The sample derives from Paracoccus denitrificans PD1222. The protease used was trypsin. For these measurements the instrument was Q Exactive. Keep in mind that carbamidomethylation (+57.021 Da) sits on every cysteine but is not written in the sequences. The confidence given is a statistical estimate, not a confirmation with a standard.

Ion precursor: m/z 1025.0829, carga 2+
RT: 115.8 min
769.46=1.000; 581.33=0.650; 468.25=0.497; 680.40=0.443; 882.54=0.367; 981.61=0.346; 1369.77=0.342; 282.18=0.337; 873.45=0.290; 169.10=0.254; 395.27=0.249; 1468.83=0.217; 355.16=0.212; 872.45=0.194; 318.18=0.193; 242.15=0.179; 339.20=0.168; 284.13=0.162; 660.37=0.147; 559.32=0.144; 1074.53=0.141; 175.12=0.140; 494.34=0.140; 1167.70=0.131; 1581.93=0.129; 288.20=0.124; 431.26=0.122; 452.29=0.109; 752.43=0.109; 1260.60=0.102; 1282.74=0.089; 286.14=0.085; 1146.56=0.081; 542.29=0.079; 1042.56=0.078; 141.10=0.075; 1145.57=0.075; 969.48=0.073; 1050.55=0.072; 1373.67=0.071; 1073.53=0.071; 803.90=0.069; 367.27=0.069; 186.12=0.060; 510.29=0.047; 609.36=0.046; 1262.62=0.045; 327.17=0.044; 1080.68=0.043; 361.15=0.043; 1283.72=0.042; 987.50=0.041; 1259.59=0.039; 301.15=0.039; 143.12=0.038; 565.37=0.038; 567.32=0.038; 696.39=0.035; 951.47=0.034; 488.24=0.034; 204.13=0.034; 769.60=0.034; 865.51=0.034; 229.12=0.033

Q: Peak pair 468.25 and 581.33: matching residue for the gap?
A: A gap of 113.08 fits leucine or isoleucine (L/I), residue mass 113.08.

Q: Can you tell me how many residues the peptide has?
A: Length: 20 residues.

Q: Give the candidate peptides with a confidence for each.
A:
* ADPALLVSDSVVLPIQINGK (0.99)

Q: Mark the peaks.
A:
PA-28 internal: 141.10
PA internal: 169.10
y2-18: 186.12
y2: 204.13
PAL internal: 282.18
b3: 284.13
y3-17: 301.15
y3: 318.18
a4: 327.17
PIQ internal: 339.20
b4: 355.16
PALL internal: 395.27
y4: 431.26
LPIQ internal: 452.29
b5: 468.25
y5-17: 542.29
y5: 559.32
b6: 581.33
b7: 680.40
y7-17: 752.43
y7: 769.46
y8-17: 865.51
y8: 882.54
b10-18: 951.47
b10: 969.48
y9: 981.61
b11-18: 1050.55
y10: 1080.68
y11: 1167.70
y12: 1282.74
y13: 1369.77
y14: 1468.83
y15: 1581.93
Apparently also in the isolation window: LQATEDLSLALNYTYLDASNPDGSVEIR (3+, m/z 1023.51): y1 175.12, b2 242.15, y2 288.20, y6 660.37, y8 872.45, y10 1073.53, y12 1259.59